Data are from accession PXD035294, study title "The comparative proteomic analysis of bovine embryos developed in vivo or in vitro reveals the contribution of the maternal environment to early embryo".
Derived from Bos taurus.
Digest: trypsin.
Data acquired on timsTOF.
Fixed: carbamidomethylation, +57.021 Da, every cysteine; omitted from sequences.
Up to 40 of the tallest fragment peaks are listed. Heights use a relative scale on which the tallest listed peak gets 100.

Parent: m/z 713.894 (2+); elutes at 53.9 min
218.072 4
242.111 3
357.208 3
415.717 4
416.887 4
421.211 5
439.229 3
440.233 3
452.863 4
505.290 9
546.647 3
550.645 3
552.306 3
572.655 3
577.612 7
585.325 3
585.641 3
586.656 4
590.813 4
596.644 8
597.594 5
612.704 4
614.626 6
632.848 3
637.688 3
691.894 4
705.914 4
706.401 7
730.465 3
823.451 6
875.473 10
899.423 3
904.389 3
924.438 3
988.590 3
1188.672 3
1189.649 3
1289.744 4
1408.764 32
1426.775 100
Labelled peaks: b(4)-H2O+ 421.211, b(4)+ 439.229, y(5)+ 505.290, b(5)+ 552.306, y(9)+ 875.473, y(12)+ 1188.672, y(13)+ 1289.744, p+ 1426.775
Best hit: HTLSIGDVVTGTVK, fairly high, 90%
Modifications: none
Molecular formula: C62H107N17O21
Intensity explained: 46%
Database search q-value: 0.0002
From protein: Protein RRP5 homolog (PDCD11, A7MB10)
Position in protein: 1029-1042
Protein's organism: Bos taurus
Order not shown by the fragments: L3-S4, G6-V9, T10-K14